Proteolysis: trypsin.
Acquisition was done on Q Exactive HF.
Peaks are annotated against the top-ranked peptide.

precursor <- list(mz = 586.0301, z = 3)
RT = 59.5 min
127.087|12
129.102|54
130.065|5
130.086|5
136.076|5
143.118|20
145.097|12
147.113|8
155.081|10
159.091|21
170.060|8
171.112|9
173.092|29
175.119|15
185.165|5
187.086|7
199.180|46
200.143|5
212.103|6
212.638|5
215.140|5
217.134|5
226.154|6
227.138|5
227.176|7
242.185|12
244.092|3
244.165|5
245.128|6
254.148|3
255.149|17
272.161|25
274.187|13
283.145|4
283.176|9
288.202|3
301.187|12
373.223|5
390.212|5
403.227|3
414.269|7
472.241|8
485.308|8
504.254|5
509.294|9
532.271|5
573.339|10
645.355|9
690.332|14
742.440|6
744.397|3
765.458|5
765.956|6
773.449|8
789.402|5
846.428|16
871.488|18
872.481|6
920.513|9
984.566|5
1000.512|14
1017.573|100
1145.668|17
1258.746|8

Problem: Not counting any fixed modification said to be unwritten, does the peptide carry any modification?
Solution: Negative.

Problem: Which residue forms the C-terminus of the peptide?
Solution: R (arginine).

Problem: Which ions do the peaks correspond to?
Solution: 175.119: y1+ | 274.187: y2+ | 403.227: y3+ | 532.271: y4+ | 645.355: y5+ | 773.449: y6+ | 920.513: y7+ | 1017.573: y8+ | 509.294: y8++ | 1145.668: y9+ | 573.339: y9++ | 1258.746: y10+ | 765.458: y13++ | 227.176: b2+ | 199.180: a2+ | 254.148: int. TAV-H2O | 272.161: int. TAV | 373.223: int. KPF | 744.397: int. PFKLEE | 765.956: y13++ 13C

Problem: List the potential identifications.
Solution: LITAVIKPFKLEEVR
Conf.: confident

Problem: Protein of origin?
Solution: Nitrogen regulatory protein P-II (SAMN04488557_3300, A0A1I7NSQ5, Hyphomicrobium facile), residues 3 to 17; the same sequence is also encoded elsewhere (other genes: 1).

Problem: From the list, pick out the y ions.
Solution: y1, y2, y3, y4, y5, y6, y7, y8, y9, y10 and y13.